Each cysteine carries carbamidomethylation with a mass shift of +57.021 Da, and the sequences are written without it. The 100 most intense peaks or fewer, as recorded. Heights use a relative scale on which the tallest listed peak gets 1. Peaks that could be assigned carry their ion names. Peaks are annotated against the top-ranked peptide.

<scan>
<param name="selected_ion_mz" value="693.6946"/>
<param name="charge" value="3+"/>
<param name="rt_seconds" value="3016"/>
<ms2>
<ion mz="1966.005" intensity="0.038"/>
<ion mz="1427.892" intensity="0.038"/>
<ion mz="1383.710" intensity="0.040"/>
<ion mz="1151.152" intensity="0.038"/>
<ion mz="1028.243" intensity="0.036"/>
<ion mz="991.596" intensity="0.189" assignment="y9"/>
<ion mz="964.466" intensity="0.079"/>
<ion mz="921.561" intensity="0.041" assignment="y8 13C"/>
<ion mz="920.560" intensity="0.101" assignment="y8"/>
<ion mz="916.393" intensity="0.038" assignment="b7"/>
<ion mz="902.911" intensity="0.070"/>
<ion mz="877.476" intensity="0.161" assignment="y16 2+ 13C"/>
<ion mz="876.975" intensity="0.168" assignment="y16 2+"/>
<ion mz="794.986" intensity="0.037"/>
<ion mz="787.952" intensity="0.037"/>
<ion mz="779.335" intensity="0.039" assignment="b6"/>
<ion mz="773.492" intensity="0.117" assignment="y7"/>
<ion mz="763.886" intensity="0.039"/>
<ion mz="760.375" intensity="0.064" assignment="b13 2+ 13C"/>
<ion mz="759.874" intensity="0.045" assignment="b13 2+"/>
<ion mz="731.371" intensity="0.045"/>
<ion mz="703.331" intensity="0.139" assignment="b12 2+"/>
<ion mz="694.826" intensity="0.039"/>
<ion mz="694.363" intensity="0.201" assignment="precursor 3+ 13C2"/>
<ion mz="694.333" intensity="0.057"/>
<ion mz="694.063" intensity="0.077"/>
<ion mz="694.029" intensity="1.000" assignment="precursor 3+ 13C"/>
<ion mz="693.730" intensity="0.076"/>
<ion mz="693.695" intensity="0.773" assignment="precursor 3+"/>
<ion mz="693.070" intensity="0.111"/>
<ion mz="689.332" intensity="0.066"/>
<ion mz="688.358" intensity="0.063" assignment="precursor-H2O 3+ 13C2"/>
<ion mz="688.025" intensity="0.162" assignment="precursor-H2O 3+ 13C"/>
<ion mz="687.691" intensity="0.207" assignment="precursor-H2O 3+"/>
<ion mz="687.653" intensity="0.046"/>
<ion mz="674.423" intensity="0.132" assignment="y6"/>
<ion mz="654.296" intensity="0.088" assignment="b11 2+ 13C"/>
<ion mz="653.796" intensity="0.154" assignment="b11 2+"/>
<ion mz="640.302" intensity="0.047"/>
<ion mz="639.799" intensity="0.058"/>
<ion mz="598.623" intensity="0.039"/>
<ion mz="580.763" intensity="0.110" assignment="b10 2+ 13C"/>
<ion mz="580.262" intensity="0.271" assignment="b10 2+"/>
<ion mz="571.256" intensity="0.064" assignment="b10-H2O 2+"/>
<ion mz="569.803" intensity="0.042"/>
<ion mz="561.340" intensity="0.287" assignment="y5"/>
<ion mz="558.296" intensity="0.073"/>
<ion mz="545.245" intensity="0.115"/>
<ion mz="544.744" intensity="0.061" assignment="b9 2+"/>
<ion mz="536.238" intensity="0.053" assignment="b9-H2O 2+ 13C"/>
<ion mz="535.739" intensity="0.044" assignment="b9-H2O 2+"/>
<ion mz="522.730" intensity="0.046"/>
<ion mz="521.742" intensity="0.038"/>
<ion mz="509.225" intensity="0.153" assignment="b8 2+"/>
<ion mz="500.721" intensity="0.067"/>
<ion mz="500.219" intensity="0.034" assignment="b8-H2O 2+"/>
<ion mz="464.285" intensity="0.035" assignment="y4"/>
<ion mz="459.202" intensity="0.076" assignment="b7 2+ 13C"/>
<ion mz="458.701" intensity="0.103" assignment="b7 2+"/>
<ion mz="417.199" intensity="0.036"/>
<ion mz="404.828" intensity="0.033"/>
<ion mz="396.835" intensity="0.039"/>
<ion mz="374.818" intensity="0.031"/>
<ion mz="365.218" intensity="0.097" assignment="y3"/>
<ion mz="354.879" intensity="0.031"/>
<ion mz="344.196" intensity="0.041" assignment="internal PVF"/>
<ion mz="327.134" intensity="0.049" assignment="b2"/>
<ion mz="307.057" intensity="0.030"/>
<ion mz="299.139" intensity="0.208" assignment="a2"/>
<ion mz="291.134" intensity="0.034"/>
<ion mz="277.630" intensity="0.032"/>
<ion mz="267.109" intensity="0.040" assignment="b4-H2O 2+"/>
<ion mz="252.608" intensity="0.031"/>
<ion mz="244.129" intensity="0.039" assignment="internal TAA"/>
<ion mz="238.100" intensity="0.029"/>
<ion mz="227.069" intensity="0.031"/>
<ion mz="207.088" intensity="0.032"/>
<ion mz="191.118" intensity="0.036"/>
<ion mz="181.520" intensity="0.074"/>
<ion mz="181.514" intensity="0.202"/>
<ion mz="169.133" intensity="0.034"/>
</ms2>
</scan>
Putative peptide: YYSHEVHTAAFVLPVFAK [very strong, 99%]
Modifications: none | Chemical formula: C101H143N23O25 | Theoretical neutral mass: 2078.0625 Da | Share of listed intensity explained: 72% | Bond coverage: 11 of 17 | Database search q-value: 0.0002 | Protein: spermidine synthase (CHLRE_12g558450v5, A8JGX0) | Location: 291-308 | Observed mass: 2078.062 Da | Residues whose order the peaks leave open: S3-V6, F16-K18

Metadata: Species of origin: Chlamydomonas reinhardtii. Peptides were produced with trypsin as the protease. MS used: Orbitrap Eclipse.